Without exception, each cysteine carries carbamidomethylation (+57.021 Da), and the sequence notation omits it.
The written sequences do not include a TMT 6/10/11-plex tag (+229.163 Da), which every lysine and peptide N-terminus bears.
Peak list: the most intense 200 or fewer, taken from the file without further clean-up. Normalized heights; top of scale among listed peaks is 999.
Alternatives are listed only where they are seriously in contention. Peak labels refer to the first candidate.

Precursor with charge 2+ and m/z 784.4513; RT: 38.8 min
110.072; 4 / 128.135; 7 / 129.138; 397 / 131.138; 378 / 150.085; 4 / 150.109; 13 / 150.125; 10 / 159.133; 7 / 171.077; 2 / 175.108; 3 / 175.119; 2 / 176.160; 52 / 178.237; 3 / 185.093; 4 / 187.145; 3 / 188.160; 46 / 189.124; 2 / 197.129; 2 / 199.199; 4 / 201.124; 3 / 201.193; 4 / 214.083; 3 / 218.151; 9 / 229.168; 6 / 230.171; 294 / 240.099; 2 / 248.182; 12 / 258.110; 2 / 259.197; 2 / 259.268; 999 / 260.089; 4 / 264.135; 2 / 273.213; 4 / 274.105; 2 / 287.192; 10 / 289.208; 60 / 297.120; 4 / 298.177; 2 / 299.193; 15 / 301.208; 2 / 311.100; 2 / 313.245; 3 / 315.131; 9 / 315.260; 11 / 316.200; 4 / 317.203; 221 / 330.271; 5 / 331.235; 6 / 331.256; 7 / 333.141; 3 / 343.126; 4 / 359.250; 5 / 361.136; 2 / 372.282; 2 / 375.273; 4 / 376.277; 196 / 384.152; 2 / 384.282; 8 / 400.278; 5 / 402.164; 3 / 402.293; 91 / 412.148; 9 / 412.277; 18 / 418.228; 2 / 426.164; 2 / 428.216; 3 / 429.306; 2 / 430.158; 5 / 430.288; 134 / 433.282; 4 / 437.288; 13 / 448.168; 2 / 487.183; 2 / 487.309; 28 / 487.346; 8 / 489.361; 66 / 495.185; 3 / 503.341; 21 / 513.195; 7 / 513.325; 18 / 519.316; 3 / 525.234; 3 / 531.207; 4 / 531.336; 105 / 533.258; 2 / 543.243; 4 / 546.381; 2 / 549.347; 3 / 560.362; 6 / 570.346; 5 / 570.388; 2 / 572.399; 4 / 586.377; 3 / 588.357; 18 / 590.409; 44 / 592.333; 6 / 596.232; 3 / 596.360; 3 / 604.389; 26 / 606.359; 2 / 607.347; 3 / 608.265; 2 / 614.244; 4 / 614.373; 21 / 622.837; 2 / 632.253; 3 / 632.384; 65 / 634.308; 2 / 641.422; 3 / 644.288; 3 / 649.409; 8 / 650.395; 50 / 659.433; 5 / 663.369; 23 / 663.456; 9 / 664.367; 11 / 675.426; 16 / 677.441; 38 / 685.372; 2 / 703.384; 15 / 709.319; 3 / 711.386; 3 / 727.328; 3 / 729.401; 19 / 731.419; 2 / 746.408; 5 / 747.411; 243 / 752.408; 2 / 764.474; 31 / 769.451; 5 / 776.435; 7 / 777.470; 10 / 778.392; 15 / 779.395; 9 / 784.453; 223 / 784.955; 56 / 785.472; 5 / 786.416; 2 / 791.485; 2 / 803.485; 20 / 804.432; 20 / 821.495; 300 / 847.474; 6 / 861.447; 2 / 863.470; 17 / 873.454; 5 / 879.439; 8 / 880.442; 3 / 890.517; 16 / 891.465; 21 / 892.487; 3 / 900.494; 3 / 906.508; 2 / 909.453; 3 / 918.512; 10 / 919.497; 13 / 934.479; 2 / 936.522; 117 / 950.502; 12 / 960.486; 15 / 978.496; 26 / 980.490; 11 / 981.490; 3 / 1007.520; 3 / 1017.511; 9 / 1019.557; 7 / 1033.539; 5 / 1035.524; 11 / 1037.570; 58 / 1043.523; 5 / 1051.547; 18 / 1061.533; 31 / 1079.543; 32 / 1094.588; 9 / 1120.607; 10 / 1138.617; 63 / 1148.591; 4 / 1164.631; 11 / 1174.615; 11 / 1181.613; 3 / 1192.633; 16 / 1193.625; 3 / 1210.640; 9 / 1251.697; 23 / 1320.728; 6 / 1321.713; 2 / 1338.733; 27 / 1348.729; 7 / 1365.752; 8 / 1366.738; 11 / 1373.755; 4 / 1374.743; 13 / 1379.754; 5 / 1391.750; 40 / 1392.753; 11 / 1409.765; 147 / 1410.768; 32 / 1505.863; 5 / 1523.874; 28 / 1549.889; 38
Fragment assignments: 376.277 [y1] | 489.361 [y2] | 590.409 [y3] | 677.441 [y4] | 764.474 [y5] | 821.495 [y6] | 936.522 [y7] | 1037.570 [y8] | 1138.617 [y9] | 1251.697 [y10] | 317.203 [b1] | 430.288 [b2] | 531.336 [b3] | 632.384 [b4] | 747.411 [b5] | 804.432 [b6] | 891.465 [b7] | 978.496 [b8] | 1079.543 [b9] | 1192.633 [b10] | 359.250 [y1-17] | 572.399 [y3-18] | 659.433 [y4-18] | 803.485 [y6-18] | 918.512 [y7-18] | 919.497 [y7-17] | 1019.557 [y8-18] | 1120.607 [y9-18] | 412.277 [b2-18] | 513.325 [b3-18] | 614.373 [b4-18] | 729.401 [b5-18] | 786.416 [b6-18] | 873.454 [b7-18] | 960.486 [b8-18] | 1061.533 [b9-18] | 1174.615 [b10-18] | 289.208 [a1] | 402.293 [a2] | 503.341 [a3] | 604.389 [a4] | 776.435 [a6] | 863.470 [a7] | 950.502 [a8] | 1051.547 [a9] | 1164.631 [a10] | 784.453 [precursor^2] | 260.089 [int N(deam)GS] | 274.105 [int TN(deam)G] | 333.141 [int GSST] | 361.136 [int TN(deam)GS] | 230.171 [cleaved tag] | 128.135 [reporter] | 129.138 [reporter] | 131.138 [reporter] | 784.955 [precursor^2+i]
Putative peptide: SITTN(deam)GSSTIK (0.99)
Modified residues: deamidation on N5
Chemical formula: C61[13C]8H120N14[15N]2O24
Monoisotopic mass: 1566.8870 Da
Mass error: +0.6 ppm
Share of listed intensity explained: 62%
Backbone bonds with an ion: 10 of 10
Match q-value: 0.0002
Residues the ladder does not order: none

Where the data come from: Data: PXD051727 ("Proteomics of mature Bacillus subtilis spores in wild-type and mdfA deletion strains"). This one is from Bacillus subtilis PY79. Recorded for this sample: strain: PY79; material: mature spores; extract: high pH reversed-phase peptide fraction; fraction: 4. The digestion used trypsin. The measurements were made on Orbitrap Fusion.